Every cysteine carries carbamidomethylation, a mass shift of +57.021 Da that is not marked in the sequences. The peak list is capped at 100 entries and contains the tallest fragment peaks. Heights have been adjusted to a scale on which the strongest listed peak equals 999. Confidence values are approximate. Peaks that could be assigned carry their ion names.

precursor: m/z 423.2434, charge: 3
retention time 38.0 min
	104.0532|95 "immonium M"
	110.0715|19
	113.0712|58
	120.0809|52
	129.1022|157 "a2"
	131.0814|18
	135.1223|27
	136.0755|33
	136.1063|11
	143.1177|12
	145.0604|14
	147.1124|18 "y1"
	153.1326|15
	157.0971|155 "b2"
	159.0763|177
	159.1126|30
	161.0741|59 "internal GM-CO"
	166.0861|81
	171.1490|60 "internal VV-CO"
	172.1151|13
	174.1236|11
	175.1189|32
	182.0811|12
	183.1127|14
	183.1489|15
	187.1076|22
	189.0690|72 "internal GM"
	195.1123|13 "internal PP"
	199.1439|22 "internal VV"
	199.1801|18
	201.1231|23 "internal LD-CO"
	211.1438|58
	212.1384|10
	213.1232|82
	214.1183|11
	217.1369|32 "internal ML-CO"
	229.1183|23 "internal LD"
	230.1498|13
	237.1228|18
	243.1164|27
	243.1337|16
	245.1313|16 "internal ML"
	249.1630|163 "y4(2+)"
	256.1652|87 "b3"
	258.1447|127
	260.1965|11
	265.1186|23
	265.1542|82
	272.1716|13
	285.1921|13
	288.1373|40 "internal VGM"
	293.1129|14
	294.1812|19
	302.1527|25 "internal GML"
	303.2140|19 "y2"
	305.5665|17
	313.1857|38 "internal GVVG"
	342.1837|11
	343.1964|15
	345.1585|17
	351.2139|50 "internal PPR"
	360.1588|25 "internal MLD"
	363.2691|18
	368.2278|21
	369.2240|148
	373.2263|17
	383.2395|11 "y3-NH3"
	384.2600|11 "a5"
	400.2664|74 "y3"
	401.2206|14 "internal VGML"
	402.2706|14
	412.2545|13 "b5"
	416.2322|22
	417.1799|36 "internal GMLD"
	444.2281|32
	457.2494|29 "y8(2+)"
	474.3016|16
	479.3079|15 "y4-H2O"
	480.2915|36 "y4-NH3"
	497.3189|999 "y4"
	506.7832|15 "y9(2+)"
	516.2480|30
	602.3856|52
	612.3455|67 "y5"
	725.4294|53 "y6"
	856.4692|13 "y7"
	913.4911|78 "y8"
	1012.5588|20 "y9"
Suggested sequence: VGVVGMLDPPRK, firm, 99%
PTMs: none
Formula: C56H98N16O15S
Precursor error: -2.7 ppm
Cleavages seen: 10 of 11
Precursor neutral mass: 1266.708 Da
Termini: one end was not made by the enzyme

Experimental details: Taxonomy: Mus musculus. Sample conditions: treatment: pulsed SILAC heavy lysine diet. Proteins were subjected to digestion with trypsin. Fragmentation | HCD.